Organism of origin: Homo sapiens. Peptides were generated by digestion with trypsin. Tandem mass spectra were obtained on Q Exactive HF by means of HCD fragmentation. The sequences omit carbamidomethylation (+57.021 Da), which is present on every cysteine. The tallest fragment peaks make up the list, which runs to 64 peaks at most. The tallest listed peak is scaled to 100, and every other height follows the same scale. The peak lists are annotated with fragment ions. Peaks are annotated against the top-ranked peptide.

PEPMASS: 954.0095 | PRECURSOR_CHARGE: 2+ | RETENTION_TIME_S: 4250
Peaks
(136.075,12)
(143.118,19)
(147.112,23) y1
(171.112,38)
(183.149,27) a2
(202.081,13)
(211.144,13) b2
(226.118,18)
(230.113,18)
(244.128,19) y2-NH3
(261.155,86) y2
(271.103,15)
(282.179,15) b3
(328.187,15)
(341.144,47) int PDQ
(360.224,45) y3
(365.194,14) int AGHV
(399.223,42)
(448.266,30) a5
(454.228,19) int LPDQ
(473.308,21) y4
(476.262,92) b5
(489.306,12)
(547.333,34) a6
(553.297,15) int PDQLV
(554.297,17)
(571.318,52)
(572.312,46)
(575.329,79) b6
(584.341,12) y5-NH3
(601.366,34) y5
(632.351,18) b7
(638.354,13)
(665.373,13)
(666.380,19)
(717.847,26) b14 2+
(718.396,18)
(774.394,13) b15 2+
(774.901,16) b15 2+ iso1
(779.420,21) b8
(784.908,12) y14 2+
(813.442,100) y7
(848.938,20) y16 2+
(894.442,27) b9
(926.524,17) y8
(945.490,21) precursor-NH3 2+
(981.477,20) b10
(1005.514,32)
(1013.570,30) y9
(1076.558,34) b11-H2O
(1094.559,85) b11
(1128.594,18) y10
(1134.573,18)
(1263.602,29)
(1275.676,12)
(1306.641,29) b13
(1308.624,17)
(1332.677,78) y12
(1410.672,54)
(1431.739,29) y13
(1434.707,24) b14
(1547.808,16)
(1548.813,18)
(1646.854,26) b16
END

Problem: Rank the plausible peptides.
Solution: PLAGHVGFDSLPDQLVNK (0.99)